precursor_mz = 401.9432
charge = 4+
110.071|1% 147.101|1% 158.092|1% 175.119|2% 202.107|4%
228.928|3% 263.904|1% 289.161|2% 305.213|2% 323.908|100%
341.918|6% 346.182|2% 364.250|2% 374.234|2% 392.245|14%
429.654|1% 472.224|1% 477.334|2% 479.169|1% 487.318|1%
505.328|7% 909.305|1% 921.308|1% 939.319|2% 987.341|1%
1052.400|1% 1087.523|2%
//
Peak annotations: 158.092: y_1-17 | 175.119: y_1 | 202.107: y_5^2 | 289.161: y_3 | 305.213: whole tag | 346.182: y_4 | 364.250: a_1 | 392.245: b_1 | 429.654: y_10^2 | 472.224: y_6-18 | 477.334: a_2 | 487.318: b_2-18 | 505.328: b_2 | 987.341: y_11
Best hit: [TMTpro]-SLLEGEGSSGGGGR with a calcium ion in place of two protons (+37.947 Da) (unlocalised)
P(correct): 90%
From protein: Keratin, type I cytoskeletal 10 (KRT10, P13645)
Location: 451-464
Organism: Homo sapiens
Observed mass: 1603.744 Da

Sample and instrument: The biological source of the sample is Mus musculus. Experimental condition: strain: C57BL/6J; genotype: wild type; mixed in run: ages 6, 15, 24 and 30 months. The peptides result from digestion with trypsin. MS/MS acquired on Orbitrap Fusion Lumos.